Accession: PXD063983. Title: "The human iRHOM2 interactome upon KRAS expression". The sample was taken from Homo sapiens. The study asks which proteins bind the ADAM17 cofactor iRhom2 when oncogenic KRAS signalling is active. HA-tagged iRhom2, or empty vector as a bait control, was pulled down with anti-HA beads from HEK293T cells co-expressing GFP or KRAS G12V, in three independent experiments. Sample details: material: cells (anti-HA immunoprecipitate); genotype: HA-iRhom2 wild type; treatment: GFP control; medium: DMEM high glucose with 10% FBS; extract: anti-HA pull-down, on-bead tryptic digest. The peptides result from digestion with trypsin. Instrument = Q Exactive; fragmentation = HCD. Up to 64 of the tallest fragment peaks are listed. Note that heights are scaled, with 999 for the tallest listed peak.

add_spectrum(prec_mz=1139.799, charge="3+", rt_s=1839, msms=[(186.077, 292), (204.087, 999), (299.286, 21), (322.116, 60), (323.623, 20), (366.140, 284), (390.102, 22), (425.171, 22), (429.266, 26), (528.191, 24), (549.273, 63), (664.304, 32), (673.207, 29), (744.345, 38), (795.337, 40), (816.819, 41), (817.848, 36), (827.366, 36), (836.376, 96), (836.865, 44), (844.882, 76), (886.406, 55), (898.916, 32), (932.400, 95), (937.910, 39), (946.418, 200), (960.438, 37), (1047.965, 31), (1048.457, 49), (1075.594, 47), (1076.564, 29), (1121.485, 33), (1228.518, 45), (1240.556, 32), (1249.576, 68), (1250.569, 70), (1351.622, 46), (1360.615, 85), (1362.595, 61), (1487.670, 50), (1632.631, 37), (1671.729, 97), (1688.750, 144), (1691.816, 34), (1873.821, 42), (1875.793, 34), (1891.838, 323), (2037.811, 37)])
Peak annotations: 549.273 is y4, 664.304 is y5, 795.337 is y6, 932.400 is y7, 1249.576 is y10, 1487.670 is y12, 744.345 is y12^2+, 322.116 is b3-NH3, 186.077 is HexNAc-H2O oxonium, 204.087 is HexNAc oxonium, 366.140 is HexHexNAc oxonium, 528.191 is Hex2HexNAc oxonium, 844.882 is Y0^2+, 946.418 is Y1^2+, 1047.965 is Y2^2+, 1688.750 is Y0, 1891.838 is Y1, 1250.569 is y10 13C
Top hit: SNHTGFLHMDC(cam)EIK plus an N-glycan near 1728 Da; its composition is open, taking the precursor as the M+1 isotope peak
Confidence in the match: highly likely
Other possibilities: nothing close